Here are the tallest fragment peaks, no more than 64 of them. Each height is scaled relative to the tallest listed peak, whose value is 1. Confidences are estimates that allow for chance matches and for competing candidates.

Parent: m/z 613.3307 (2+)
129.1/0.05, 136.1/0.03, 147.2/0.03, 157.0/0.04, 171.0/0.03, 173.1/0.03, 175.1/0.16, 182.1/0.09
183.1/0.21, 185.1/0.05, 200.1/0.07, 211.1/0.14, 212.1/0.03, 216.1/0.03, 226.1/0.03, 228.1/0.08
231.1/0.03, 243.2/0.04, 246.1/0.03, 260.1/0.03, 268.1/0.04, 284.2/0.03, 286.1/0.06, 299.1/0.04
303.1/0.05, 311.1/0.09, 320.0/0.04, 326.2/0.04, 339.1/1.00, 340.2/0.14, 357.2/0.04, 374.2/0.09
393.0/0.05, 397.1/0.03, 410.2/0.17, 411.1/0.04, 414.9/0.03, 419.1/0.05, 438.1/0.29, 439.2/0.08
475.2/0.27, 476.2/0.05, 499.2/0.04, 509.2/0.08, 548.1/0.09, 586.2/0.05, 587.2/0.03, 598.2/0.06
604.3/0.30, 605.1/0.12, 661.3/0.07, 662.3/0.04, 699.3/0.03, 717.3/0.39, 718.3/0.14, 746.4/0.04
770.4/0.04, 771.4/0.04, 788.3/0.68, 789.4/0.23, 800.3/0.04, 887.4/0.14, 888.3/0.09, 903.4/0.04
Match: (-17.03)-QVQVALETAQR - confident, 99%
Molecular formula: C52H88N16O18 | Intensity explained: 69% | Bond coverage: 8 of 10 | Source protein: Plectin (Plec, P30427) | Order taken from the database: Q1-V2, L6-E7
Fragment assignments:
y1 175.1
a2 183.1
b2 211.1
y2-NH3 286.1
y2 303.1
a3 311.1
b3 339.1
y3-NH3 357.2
y3 374.2
a4 410.2
b4 438.1
b4 iso1 439.2
y4 475.2
y4 iso1 476.2
b5 509.2
y5-H2O 586.2
y6-H2O 699.3
y6 717.3
y6 iso1 718.3
y7-H2O 770.4
y7-NH3 771.4
y7 788.3
y7 iso1 789.4
y8 887.4
y8 iso1 888.3

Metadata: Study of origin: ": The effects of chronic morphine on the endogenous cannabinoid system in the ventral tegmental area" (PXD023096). organism=Rattus norvegicus. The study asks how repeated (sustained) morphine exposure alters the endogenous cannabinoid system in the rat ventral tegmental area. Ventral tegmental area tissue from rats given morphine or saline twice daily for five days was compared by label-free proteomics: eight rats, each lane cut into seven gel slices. Sample details: strain: Sprague Dawley; material: ventral tegmental area tissue; extract: RIPA lysate, SDS-PAGE in-gel trypsin digest. The instrument was Orbitrap Fusion Lumos. Fragment m/z values are accurate only to about 0.5.